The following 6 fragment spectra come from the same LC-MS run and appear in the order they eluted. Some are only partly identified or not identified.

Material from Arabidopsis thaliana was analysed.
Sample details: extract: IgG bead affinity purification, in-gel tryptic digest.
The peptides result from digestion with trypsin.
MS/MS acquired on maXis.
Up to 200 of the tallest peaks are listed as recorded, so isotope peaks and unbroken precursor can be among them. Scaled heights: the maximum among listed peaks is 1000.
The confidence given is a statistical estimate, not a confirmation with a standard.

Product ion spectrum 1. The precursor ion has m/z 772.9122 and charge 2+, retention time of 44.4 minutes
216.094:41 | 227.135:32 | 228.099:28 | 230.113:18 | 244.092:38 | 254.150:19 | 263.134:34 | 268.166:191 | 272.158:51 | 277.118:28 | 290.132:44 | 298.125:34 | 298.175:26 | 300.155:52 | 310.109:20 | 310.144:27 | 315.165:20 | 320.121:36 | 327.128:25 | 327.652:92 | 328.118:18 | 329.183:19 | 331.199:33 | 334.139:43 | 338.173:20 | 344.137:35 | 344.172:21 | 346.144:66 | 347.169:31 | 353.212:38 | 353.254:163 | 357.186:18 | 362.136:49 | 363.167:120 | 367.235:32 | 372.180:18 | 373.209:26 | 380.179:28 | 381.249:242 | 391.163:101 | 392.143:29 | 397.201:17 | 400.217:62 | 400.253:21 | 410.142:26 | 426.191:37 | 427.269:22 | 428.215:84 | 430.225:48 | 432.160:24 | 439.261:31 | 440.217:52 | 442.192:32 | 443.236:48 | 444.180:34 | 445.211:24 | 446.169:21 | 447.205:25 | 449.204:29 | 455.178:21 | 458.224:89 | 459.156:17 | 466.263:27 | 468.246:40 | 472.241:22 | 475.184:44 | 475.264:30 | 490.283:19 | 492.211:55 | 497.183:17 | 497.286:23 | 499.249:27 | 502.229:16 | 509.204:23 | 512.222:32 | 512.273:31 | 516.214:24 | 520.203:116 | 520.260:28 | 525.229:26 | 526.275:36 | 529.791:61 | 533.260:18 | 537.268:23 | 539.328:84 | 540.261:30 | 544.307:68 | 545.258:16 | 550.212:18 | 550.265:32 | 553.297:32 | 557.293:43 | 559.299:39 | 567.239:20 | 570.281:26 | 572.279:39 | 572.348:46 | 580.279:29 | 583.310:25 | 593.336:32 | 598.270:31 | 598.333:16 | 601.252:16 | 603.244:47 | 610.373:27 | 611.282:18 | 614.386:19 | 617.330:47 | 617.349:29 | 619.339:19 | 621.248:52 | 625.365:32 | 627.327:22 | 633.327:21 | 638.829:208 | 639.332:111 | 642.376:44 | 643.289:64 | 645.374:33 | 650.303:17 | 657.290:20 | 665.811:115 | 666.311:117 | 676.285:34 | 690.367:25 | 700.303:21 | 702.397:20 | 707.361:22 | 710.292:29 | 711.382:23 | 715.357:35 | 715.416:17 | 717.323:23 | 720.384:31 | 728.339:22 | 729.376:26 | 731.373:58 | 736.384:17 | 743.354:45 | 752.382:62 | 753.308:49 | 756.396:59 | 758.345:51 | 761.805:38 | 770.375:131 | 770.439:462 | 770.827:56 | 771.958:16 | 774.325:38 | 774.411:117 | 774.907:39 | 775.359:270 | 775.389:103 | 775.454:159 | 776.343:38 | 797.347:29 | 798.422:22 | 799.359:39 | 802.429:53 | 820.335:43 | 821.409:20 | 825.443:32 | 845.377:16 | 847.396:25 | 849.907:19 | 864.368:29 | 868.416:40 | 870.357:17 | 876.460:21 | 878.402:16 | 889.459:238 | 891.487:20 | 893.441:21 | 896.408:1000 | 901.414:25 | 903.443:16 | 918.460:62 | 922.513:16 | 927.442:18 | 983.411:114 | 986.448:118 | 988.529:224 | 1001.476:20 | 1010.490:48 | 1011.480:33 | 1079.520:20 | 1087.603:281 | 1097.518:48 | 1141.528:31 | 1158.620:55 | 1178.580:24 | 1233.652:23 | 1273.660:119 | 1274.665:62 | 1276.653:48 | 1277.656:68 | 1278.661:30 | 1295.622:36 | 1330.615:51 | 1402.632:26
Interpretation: SALN(+0.98)AVVSANEELVK
Match probability: 85%
Could also be: other 15%
PTMs: deamidation on N4 | Precursor error: +0.3 ppm | Bonds covered: 7 of 14
Assigned peaks: 254.150: b(3)-H2O | 272.158: b(3) | 440.217: b(5)-H2O | 458.224: b(5) | 540.261: b(6)-NH3 | 544.307: y(10)^2 | 557.293: b(6) | 617.349: y(5) | 720.384: y(14)-H2O^2 | 802.429: y(7) | 889.459: y(8) | 988.529: y(9) | 1087.603: y(10) | 1158.620: y(11) | 1273.660: y(12) | 1274.665: y(12) iso1

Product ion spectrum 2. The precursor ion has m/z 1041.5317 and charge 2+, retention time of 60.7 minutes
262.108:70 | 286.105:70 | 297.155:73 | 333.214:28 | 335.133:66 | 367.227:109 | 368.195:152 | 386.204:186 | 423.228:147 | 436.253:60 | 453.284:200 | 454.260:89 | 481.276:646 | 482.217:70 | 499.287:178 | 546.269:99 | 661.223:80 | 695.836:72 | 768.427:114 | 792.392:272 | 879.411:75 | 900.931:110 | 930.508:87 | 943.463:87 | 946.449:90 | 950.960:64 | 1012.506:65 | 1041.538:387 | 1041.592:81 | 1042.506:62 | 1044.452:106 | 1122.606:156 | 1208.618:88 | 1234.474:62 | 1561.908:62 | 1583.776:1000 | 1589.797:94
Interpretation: ALNSLPYDSPGQAFVVFEK
Match probability: 90%
PTMs: none | Precursor error: +0.9 ppm | Bonds covered: 5 of 18
Assigned peaks: 368.195: b(4)-H2O | 386.204: b(4) | 423.228: y(3) | 481.276: b(5)-H2O | 499.287: b(5) | 768.427: y(6) | 792.392: y(14)^2 | 943.463: b(9)-H2O | 1041.538: prec^2 | 1208.618: y(11) | 1583.776: y(14)

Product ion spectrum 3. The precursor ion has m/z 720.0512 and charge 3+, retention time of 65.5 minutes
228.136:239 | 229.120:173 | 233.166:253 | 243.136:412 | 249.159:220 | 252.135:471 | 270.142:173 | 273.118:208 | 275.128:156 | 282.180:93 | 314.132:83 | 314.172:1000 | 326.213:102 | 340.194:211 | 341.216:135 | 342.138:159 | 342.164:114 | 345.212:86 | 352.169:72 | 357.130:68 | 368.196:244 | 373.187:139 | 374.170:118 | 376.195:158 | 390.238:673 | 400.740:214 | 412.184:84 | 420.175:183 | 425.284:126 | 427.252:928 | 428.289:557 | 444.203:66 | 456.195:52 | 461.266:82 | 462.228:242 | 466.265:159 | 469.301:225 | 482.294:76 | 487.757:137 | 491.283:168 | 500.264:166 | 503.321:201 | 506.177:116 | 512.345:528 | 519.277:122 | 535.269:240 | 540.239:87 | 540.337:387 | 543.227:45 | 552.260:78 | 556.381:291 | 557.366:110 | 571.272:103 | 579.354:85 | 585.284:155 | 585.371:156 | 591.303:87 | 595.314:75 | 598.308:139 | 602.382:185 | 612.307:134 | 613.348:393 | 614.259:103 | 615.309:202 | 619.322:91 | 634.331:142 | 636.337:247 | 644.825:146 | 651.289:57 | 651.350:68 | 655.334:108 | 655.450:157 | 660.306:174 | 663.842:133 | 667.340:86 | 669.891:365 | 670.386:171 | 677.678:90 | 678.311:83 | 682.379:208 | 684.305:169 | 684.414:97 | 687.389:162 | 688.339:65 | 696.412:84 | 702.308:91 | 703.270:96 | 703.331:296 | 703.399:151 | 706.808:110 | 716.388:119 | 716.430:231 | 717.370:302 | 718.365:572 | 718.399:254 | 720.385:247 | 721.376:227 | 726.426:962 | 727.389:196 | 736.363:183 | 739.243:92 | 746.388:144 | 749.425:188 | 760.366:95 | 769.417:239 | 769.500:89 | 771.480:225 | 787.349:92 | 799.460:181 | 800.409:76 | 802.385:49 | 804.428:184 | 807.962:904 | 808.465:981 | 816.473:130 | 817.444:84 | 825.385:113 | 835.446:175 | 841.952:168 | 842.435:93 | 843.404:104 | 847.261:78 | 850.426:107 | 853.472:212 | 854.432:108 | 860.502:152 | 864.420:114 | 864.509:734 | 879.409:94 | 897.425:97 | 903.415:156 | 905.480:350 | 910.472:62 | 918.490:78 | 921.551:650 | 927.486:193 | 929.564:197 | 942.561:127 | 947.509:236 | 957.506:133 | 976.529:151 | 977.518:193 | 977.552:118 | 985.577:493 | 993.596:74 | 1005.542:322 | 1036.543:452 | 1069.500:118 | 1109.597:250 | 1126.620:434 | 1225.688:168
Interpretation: no peptide assigned

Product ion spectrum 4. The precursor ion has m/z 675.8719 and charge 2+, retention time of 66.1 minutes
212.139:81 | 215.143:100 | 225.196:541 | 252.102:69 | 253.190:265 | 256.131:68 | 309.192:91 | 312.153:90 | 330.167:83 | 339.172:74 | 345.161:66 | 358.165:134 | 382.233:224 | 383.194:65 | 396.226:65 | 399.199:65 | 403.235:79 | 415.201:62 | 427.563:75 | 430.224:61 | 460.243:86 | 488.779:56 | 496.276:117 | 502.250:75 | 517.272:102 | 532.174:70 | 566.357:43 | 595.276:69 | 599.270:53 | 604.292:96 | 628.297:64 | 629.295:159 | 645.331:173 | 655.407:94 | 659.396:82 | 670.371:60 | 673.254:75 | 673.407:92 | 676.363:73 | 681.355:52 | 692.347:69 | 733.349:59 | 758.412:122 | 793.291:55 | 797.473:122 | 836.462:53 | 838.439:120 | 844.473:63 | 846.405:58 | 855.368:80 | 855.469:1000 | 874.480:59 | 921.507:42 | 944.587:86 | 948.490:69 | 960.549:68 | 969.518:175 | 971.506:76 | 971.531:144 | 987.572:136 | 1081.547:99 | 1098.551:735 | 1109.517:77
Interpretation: (+26.02)-ILENPIQNLDR
Match probability: 85%
Could also be: other 15%
PTMs: an acetaldehyde adduct on the N-terminus | Precursor error: -0.8 ppm | Bonds covered: 6 of 10
Assigned peaks: 225.196: a(2) | 253.190: b(2) | 382.233: b(3) | 496.276: b(4) | 517.272: y(4) | 628.297: y(5)-NH3 | 645.331: y(5) | 681.355: int(PIQNLD) | 758.412: y(6) | 838.439: y(7)-NH3 | 855.469: y(7) | 969.518: y(8) | 1098.551: y(9)

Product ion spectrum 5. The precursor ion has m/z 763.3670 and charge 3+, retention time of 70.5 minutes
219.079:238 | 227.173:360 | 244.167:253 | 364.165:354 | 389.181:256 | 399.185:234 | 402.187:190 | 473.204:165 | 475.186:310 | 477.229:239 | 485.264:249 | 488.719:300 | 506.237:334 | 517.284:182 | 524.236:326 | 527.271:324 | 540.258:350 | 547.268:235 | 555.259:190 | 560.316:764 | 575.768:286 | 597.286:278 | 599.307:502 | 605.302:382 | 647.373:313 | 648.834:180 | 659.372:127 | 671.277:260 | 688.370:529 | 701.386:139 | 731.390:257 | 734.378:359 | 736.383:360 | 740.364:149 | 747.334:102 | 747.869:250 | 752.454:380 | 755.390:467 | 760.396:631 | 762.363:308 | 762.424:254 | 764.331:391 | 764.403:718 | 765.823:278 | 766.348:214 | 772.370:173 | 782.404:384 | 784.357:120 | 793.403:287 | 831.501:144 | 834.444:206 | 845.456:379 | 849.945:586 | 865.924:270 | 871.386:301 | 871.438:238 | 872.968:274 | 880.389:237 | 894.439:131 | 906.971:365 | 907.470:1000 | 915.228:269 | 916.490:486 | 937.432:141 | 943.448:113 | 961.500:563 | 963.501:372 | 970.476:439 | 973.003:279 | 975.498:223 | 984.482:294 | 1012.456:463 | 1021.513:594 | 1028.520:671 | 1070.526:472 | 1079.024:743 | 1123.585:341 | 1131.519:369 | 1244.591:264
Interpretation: MDVEDLDLLLEHVDNTNFR
Match probability: 90%
PTMs: none | Precursor error: +0.0 ppm | Bonds covered: 8 of 18
Assigned peaks: 219.079: a(2) | 475.186: b(4) | 766.348: y(6) | 793.403: y(13)^2 | 849.945: y(14)^2 | 1021.513: y(17)^2 | 1079.024: y(18)^2 | 1131.519: y(9) | 1244.591: y(10)

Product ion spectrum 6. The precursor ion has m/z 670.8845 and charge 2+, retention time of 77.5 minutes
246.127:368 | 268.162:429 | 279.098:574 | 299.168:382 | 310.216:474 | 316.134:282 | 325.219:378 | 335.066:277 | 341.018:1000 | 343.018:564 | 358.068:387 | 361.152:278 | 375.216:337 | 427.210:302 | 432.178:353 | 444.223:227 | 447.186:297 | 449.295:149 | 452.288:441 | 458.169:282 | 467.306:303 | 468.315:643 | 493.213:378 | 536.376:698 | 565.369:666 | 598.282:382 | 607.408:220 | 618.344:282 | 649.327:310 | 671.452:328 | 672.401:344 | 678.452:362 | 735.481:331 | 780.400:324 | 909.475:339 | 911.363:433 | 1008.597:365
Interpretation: AVPLALGLLC(+57.02)ISN
Match probability: 99%
PTMs: carbamidomethylation on C10 | Precursor error: +0.8 ppm | Bonds covered: 6 of 12
Assigned peaks: 268.162: b(3) | 452.288: b(5) | 493.213: y(4) | 565.369: b(6) | 735.481: b(8) | 1008.597: b(10)